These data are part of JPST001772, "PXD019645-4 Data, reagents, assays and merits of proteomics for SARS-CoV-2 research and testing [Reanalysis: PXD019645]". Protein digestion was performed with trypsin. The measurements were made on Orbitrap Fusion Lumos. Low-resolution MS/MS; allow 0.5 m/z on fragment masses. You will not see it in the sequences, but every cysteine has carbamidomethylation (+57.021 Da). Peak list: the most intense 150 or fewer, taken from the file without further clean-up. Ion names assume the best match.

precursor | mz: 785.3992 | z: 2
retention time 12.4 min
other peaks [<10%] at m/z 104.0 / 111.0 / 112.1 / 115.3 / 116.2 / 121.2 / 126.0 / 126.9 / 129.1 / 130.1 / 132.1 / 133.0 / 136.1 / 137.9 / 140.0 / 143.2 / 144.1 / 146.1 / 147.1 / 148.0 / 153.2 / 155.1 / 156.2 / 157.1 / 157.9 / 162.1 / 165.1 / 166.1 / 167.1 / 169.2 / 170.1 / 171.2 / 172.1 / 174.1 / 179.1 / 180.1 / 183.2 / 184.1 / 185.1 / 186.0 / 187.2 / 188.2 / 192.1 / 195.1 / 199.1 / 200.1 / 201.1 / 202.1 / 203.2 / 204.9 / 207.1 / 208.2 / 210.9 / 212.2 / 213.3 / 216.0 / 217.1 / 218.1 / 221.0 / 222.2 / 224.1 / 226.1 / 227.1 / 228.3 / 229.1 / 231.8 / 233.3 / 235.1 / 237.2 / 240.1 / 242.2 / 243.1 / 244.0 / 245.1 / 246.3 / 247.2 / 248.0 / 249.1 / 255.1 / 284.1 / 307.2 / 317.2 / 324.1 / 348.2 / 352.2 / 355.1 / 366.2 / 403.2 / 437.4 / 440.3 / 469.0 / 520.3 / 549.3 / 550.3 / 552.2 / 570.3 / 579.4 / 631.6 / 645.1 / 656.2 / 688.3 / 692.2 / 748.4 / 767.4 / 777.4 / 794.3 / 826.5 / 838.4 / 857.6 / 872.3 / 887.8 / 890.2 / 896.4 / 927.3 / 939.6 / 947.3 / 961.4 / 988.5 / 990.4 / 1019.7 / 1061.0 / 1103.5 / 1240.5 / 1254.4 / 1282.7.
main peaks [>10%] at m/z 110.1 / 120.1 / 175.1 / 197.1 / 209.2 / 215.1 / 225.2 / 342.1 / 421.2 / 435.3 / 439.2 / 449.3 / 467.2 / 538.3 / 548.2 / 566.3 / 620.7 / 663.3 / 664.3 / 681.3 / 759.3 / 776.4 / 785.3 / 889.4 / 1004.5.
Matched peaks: 110.1 [imm(H)], 120.1 [imm(F)], 175.1 [y1], 215.1 [a2], 225.2 [b2-H2O], 243.1 [b2], 435.3 [y3], 439.2 [a4], 449.3 [b4-H2O], 467.2 [b4], 538.3 [a5], 548.2 [b5-H2O], 550.3 [y4], 566.3 [b5], 620.7 [y10++], 663.3 [b6-H2O], 664.3 [b6-H2O M+1], 681.3 [b6], 759.3 [y6-NH3], 794.3 [b7], 889.4 [y7], 890.2 [y7 M+1], 1004.5 [y8], 1103.5 [y9]
Candidate: ELSHVDLPEDFLR 0.99
Modified residues: none | Elemental formula: C70H108N18O23 | Mass error: +0.2 ppm | Precursor neutral mass: 1568.784 Da